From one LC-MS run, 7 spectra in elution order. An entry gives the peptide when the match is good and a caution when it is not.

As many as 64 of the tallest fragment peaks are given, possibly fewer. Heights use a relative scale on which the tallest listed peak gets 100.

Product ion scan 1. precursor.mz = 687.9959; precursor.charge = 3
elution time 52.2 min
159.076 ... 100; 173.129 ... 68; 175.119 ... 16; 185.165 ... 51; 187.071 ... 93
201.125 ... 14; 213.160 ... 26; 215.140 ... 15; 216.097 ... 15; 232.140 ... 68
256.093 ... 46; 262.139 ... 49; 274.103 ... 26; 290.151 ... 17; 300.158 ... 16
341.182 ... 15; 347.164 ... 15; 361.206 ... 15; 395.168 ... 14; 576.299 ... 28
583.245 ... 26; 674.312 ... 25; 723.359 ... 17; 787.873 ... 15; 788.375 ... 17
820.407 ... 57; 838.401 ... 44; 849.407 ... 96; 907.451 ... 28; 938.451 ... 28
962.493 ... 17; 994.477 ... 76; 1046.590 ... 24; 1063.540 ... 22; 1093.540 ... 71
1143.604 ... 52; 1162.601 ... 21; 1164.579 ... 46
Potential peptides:
- GESLTSGEHAVSSPFSQVDK 0.99
Mass error: +0.4 ppm; Taxon: Streptococcus mutans; Observed mass: 2060.966 Da
Peak annotations: 159.076 (a2), 187.071 (b2), 994.477 (y9), 1093.540 (y10), 820.407 (y7), 262.139 (y2), 1164.579 (y11), 256.093 (b3-H2O), 838.401 (y16^2+), 576.299 (y5), 938.451 (y18^2+), 907.451 (y8), 274.103 (b3), 674.312 (int PFSQVD), 723.359 (y6), 788.375 (y15^2+ isotope), 361.206 (y3), 787.873 (y15^2+), 216.097 (int SQ), 215.140 (int LT), 395.168 (int GEHA)

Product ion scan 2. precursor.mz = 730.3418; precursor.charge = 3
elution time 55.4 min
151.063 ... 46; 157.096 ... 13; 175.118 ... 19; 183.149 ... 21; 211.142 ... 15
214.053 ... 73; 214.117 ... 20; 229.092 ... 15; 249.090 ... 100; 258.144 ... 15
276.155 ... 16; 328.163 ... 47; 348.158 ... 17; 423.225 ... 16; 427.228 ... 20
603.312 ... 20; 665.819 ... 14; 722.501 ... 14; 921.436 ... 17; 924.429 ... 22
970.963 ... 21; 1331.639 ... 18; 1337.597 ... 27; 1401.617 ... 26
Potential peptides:
- TM[Oxidation]VNNVISM[Oxidation]DKDDVATFEK 0.90
Mass error: +0.4 ppm; Taxon: Streptococcus mutans; Observed mass: 2188.004 Da
Peak annotations: 249.090 (b2), 328.163 (int VNN), 1401.617 (y12), 924.429 (y8), 970.963 (y17^2+), 427.228 (int VNNV), 921.436 (y16^2+), 348.158 (b3), 423.225 (y3), 276.155 (y2), 258.144 (y2-H2O)

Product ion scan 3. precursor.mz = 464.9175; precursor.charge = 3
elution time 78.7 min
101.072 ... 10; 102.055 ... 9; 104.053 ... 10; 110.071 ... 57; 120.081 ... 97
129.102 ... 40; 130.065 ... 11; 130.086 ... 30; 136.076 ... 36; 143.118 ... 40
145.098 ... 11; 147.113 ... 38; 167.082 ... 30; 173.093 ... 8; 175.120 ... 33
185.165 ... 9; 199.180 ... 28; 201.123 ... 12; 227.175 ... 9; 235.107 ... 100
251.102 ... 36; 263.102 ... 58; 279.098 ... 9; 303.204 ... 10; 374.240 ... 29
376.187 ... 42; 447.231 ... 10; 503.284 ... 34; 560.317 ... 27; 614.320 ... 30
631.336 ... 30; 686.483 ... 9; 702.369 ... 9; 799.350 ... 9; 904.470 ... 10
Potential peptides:
- DFLLTTAQEAGVK 0.99
Mass error: +0.7 ppm; Taxon: Streptococcus mutans; Observed mass: 1391.731 Da
Peak annotations: 235.107 (a2), 120.081 (imm F), 263.102 (b2), 376.187 (b3), 129.102 (y1-H2O), 147.113 (y1), 503.284 (y5), 631.336 (y6), 130.086 (y1-NH3), 614.320 (y6-NH3), 374.240 (y4), 199.180 (int LL-CO), 145.098 (int TA-CO), 303.204 (y3), 101.072 (imm Q), 904.470 (y9), 102.055 (imm E), 227.175 (int LL), 702.369 (y7), 173.093 (int TA)

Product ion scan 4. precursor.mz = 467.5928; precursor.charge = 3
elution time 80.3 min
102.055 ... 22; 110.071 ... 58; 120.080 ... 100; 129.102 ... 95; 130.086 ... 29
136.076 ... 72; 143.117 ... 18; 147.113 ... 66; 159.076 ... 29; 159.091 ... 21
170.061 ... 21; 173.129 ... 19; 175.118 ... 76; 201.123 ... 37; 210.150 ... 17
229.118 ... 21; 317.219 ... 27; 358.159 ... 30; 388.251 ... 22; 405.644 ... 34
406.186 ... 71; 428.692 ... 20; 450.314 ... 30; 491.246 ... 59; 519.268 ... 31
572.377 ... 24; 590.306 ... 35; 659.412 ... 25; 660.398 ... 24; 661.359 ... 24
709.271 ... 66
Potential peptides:
- LDEIINLVSQEK 0.90
Mass error: +0.5 ppm; Taxon: Streptococcus mutans; Observed mass: 1399.757 Da
Peak annotations: 129.102 (y1-H2O), 147.113 (y1), 491.246 (y4), 201.123 (a2), 590.306 (y5), 358.159 (b3), 130.086 (y1-NH3), 102.055 (imm E), 229.118 (b2)

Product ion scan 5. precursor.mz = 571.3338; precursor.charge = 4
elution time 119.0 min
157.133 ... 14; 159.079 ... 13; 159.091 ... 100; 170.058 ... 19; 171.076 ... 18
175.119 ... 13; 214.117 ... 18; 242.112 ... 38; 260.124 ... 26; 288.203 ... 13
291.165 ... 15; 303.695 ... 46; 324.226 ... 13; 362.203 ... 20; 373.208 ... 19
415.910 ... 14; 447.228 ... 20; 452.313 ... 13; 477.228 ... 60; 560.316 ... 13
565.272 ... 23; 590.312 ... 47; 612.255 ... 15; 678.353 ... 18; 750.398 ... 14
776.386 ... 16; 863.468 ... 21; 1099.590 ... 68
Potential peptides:
- TSAIVGSLVNIKPLLWLDASGK 0.90
Mass error: +0.7 ppm; Taxon: Streptococcus mutans; Observed mass: 2281.306 Da
Peak annotations: 159.091 (imm W), 477.228 (y5), 590.312 (y6), 242.112 (b3-H2O), 260.124 (b3), 362.203 (y4), 373.208 (b4), 171.076 (b2-H2O), 214.117 (int VN), 776.386 (y7), 291.165 (y3), 324.226 (int PLL)

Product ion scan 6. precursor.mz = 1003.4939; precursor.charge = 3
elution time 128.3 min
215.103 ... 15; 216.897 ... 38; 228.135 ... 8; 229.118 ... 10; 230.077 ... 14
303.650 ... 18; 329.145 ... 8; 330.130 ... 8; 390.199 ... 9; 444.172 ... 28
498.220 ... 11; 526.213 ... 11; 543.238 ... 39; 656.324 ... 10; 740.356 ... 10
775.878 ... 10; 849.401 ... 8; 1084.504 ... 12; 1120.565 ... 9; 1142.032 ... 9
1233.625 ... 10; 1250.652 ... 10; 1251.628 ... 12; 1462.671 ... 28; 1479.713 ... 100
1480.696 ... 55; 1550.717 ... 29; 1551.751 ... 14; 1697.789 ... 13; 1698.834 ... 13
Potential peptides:
- DVDNVLANLDEIFAPGQLNHSDQINEK 0.90
Mass error: +2.5 ppm; Taxon: Streptococcus mutans; Observed mass: 3007.460 Da
Peak annotations: 1479.713 (y13), 543.238 (b5), 1462.671 (y13-NH3), 444.172 (b4), 215.103 (b2), 230.077 (int DN), 1084.504 (y9), 526.213 (b5-NH3), 229.118 (int LD), 740.356 (y13^2+), 775.878 (y14^2+), 1233.625 (y22^2+), 656.324 (b6), 390.199 (y3), 228.135 (int NL), 329.145 (int VDN), 849.401 (y15^2+), 330.130 (b3)

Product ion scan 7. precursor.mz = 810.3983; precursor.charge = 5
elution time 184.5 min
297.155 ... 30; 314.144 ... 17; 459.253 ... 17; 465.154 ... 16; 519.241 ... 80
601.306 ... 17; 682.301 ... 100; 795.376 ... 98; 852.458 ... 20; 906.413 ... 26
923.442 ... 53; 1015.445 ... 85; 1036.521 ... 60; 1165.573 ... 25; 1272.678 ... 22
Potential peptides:
- IAVDAMGGDNAPQAIVEGVNQALADFSDIEIQLYGDEAK 0.60
Observed mass: 4046.955 Da
Peak annotations: 682.301 (y6), 795.376 (y7), 1015.445 (b11), 519.241 (y5), 1036.521 (y9), 923.442 (y8), 297.155 (int APQ), 906.413 (y8-NH3), 1165.573 (y10), 314.144 (int NQA), 601.306 (b6)

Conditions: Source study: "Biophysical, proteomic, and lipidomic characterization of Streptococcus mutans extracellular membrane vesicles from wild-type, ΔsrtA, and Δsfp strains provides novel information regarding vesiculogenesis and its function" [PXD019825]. The origin of the sample is Streptococcus mutans serotype C. Bligh and Dyer protein extraction, trypsin/Lys-C digestion, nanoLC on C18 with a 260 min gradient, Q Exactive HF Orbitrap, label-free, data-dependent acquisition. Conditions of this sample: material: cytoplasmic membrane; medium: Terleckyj defined medium; genotype: srtA deletion. Peptides were generated by digestion with trypsin. These spectra were measured on Q Exactive HF.